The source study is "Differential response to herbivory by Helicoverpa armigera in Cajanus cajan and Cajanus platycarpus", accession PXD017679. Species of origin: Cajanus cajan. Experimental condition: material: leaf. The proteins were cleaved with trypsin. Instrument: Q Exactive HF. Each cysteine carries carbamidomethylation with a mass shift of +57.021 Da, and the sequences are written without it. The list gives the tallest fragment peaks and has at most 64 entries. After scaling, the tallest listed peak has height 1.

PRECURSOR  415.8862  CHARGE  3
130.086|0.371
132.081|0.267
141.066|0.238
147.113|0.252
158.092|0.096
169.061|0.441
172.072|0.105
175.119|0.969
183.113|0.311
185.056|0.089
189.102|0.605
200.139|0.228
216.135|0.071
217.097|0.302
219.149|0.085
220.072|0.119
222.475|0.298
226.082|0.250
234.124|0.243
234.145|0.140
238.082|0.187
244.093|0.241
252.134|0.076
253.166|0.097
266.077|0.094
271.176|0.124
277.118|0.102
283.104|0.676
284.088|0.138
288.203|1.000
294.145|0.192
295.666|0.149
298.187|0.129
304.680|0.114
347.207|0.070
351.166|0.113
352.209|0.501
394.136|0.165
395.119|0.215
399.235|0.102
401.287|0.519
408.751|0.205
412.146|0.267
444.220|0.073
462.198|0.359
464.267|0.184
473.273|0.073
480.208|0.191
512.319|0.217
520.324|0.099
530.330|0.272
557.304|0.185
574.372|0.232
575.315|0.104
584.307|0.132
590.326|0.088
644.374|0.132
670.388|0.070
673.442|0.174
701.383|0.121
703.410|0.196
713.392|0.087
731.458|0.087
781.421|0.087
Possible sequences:
1. EGNEIIREASK	0.99
Calculated monoisotopic mass: 1244.6361 Da
Precursor error: +0.6 ppm
Backbone bonds with an ion: 6 of 10
Order not shown by the fragments: E1-N3, R7-A9
Fragment ions: b3-H2O 283.10, y6²⁺ 352.21, b2-H2O 169.06, y1-NH3 130.09, b4-H2O 412.15, y1 147.11, internal EIIR 512.32, y7²⁺ 408.75, y6 703.41, y8-H2O²⁺ 464.27, y5²⁺ 295.67, y2 234.15, b3-NH3 284.09, internal IRE 399.24, y5 590.33, y8²⁺ 473.27, internal REAS 444.22, y2-H2O 216.14